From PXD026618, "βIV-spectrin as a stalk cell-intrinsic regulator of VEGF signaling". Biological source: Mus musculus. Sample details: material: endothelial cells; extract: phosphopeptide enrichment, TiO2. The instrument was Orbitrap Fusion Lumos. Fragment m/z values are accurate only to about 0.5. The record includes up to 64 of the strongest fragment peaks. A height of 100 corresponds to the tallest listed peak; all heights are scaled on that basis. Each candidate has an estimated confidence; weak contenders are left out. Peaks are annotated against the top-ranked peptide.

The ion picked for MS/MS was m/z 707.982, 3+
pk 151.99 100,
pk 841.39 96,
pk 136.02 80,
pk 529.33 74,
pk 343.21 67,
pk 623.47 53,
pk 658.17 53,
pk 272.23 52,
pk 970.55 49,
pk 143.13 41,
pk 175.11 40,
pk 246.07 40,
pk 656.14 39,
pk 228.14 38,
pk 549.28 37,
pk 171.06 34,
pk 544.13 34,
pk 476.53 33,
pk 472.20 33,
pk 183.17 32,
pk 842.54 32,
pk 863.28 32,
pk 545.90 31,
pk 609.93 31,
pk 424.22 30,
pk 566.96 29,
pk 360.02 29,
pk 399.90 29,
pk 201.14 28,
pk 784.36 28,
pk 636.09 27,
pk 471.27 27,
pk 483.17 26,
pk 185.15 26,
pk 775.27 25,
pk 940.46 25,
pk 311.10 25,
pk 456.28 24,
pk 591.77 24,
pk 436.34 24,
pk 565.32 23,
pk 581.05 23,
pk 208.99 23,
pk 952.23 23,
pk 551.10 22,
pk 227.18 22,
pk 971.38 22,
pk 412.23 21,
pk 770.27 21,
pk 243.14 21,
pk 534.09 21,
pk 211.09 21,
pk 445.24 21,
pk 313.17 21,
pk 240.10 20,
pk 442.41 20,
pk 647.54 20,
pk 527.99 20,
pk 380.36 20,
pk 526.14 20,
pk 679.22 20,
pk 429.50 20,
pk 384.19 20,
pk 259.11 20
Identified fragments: 175.11 = y1, 211.09 = b2-NH3, 228.14 = b2, 272.23 = y2, 343.21 = y3 or b3, 472.20 = b4 or y4, 527.99 = b10++, 529.33 = y5, 658.17 = y6, 784.36 = y8-H3PO4
Interpretation: INDELEGLGLEGGS[Phospho]EGEAPR
Est. probability: 99%
Modifications: phosphorylation on S14
Formula: C84H137N24O38P
Explained intensity: 20%
Backbone bonds with an ion: 6 of 19
Observed mass: 2120.924 Da